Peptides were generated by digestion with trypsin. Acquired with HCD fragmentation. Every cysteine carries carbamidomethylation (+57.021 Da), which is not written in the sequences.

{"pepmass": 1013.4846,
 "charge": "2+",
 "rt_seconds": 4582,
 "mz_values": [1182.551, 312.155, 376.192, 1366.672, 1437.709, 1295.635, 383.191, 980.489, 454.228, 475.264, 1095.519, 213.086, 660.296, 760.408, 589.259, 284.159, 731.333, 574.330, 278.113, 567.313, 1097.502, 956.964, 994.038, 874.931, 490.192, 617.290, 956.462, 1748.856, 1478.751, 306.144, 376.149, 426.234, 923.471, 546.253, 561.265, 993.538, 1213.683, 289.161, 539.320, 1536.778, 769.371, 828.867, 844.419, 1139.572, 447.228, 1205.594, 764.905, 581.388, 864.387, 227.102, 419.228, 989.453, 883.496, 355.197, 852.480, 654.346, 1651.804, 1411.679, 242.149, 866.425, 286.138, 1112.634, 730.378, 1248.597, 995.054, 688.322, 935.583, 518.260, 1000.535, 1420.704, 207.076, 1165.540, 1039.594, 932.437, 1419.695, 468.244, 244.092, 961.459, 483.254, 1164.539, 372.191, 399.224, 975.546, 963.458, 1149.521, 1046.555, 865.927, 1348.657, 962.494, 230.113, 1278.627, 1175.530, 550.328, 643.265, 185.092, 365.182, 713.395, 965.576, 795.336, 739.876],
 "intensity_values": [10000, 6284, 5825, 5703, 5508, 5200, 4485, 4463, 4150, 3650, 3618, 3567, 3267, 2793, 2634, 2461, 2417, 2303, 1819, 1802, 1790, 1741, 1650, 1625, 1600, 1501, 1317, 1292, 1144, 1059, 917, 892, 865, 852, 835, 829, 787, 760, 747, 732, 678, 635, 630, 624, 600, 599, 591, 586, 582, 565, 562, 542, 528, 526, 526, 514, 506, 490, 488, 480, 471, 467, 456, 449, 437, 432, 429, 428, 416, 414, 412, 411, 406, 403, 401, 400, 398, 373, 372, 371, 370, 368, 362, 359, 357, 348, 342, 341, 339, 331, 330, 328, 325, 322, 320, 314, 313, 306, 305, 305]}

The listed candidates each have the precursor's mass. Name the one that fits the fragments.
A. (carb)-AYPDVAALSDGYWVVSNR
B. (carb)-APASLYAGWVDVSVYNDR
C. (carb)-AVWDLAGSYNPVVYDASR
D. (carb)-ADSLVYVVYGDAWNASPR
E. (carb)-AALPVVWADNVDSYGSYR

Best fit: A
b and y ions matched to peaks: 23 for A, 2 for B, 1 for C, 1 for D and 1 for E.

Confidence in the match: secure
Ions assigned:
185.092 → internal PD-CO
213.086 → internal PD
242.149 → internal VAA
278.113 → b2
286.138 → internal DVA
289.161 → y2
312.155 → internal PDV
376.149 → internal YPD
376.192 → y3
383.191 → internal PDVA
454.228 → internal PDVAA
475.264 → y4
490.192 → b4
561.265 → a5
567.313 → internal PDVAAL
574.330 → y5
589.259 → b5
660.296 → b6
731.333 → b7
760.408 → y6
844.419 → b8
865.927 → y16-H2O^2
866.425 → y16-NH3^2
874.931 → y16^2
923.471 → y7
956.462 → y17^2
956.964 → y17^2 iso1
963.458 → y8-NH3
980.489 → y8
1095.519 → y9
1164.539 → y10-H2O
1165.540 → y10-H2O iso1
1182.551 → y10
1295.635 → y11
1348.657 → y12-H2O
1366.672 → y12
1419.695 → y13-H2O
1420.704 → y13-H2O iso1
1437.709 → y13
1536.778 → y14
1651.804 → y15
1748.856 → y16